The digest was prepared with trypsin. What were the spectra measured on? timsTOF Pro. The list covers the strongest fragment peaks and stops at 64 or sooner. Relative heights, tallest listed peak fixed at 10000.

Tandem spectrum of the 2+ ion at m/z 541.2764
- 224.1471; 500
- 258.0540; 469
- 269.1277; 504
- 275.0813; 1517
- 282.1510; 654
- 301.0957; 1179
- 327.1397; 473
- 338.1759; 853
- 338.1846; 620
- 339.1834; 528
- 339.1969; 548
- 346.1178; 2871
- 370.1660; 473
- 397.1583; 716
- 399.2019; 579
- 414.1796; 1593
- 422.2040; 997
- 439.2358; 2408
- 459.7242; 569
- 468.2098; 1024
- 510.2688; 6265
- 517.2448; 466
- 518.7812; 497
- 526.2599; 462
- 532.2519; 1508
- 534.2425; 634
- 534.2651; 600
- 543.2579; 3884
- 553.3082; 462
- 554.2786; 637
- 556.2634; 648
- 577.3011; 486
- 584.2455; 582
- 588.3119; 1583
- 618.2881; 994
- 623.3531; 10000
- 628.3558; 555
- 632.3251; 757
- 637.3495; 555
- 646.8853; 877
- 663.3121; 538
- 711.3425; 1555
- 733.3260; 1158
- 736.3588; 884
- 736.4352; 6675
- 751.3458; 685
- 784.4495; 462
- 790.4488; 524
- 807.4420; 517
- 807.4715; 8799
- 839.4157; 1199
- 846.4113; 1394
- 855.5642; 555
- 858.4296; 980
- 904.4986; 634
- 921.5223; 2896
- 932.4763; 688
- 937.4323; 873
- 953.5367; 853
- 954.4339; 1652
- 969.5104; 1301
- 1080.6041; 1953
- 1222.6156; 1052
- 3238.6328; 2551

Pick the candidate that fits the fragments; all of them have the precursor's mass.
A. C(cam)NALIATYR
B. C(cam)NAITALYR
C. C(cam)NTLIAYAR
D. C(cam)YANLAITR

A, which is C(cam)NALIATYR. Matches (b and y ions) = 9 for A, 7 for B, 3 for C and 1 for D.

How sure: 0.99
What each peak is: 258.0540 b2-NH3; 275.0813 b2; 338.1846 y2; 346.1178 b3; 422.2040 y3-NH3; 439.2358 y3; 510.2688 y4; 554.2786 b5-H2O; 623.3531 y5; 736.4352 y6; 790.4488 y7-NH3; 807.4715 y7; 904.4986 y8-NH3; 921.5223 y8